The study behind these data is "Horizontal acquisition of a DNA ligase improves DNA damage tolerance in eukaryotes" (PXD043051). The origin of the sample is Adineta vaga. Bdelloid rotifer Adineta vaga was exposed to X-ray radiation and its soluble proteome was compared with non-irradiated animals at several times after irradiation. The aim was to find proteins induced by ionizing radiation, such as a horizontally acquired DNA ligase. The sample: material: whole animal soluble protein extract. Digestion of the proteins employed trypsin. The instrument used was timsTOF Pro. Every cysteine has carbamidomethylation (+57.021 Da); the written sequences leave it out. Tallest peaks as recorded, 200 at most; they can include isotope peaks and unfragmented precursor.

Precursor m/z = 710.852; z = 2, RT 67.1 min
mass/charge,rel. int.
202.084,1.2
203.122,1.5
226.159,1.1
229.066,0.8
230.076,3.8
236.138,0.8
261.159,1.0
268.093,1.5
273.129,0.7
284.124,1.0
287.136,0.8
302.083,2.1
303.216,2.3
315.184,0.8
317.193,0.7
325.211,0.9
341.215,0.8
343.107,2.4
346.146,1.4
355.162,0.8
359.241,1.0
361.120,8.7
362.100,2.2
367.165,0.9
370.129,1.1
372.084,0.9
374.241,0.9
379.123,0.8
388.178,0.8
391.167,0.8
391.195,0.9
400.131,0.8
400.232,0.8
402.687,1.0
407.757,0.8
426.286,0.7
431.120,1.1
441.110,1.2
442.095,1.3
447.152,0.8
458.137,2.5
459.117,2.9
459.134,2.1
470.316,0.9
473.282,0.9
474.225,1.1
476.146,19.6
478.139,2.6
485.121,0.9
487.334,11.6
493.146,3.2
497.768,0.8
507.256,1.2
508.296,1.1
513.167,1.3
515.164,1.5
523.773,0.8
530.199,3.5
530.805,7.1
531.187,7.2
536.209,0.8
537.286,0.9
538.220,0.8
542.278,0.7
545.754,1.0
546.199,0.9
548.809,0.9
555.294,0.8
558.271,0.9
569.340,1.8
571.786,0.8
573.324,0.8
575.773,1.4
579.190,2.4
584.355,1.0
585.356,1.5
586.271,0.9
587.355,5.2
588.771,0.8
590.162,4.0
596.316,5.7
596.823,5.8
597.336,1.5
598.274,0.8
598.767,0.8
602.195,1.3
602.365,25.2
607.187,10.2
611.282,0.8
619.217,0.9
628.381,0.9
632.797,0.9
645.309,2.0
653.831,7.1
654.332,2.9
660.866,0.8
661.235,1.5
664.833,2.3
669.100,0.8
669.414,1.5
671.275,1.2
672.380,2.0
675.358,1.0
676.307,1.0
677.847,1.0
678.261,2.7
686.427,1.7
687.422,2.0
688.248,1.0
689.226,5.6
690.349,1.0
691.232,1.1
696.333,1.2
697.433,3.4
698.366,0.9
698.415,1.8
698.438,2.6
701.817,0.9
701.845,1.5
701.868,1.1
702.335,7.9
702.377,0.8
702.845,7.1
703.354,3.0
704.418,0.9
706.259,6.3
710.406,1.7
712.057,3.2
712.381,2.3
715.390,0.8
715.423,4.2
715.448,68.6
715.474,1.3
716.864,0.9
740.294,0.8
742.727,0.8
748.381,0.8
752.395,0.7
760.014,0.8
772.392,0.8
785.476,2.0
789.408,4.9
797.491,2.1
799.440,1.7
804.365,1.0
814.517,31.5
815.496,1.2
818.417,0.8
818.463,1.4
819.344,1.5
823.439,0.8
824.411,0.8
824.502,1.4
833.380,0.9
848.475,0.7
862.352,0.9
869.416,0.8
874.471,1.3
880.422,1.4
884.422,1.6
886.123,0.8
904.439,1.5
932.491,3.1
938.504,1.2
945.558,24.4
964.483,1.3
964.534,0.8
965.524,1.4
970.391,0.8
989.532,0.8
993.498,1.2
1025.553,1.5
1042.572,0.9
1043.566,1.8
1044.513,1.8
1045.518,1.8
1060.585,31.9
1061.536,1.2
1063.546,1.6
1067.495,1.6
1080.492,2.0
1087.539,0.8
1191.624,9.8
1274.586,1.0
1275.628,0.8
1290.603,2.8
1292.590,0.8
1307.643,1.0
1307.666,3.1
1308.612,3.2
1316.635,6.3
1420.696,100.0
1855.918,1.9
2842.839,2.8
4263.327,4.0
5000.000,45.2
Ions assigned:
- 303.216: y(2) +RK
- 487.334: y(4) +AL
- 602.365: y(5) +D
- 715.448: y(6) +L
- 814.517: y(7) +V
- 407.757: y(7)²⁺
- 945.558: y(8) +M
- 473.282: y(8)²⁺
- 1060.585: y(9) +D
- 1191.624: y(10) +M
- 596.316: y(10)²⁺
- 653.831: y(11)²⁺ +D
- 230.076: b(2) +ND
- 361.120: b(3) +M
- 476.146: b(4) +D
- 607.187: b(5) +M
- 706.259: b(6) +V
- 819.344: b(7) +L
- 1274.586: b(11)
- 470.316: y(4)-NH3
- 584.355: y(5)-H2O
- 697.433: y(6)-H2O
- 698.415: y(6)-NH3
- 797.491: y(7)-NH3
- 1042.572: y(9)-H2O
- 1043.566: y(9)-NH3
- 645.309: y(11)-NH3²⁺
- 343.107: b(3)-H2O
- 458.137: b(4)-H2O
- 459.117: b(4)-NH3
- 590.162: b(5)-NH3
- 688.248: b(6)-H2O
- 689.226: b(6)-NH3
- 202.084: a(2)
- 579.190: a(5)
- 678.261: a(6)
- 701.845: p-H2O²⁺
- 702.335: p-NH3²⁺
- 1420.696: p
- 346.146: int DMV
- 362.100: int DMD
- 493.146: int DMDM
- 596.823: y(10)²⁺ iso1
- 654.332: y(11)²⁺ iso1
- 698.438: y(6)-H2O iso1
Suggested sequence: NDMDMVLDALRK
How sure: 99%
Formula: C58H101N17O20S2
Theoretical neutral mass: 1419.6850 Da
Cleavages seen: 10 of 11
Observed mass: 1419.689 Da
Residues the ladder does not order: A9-L10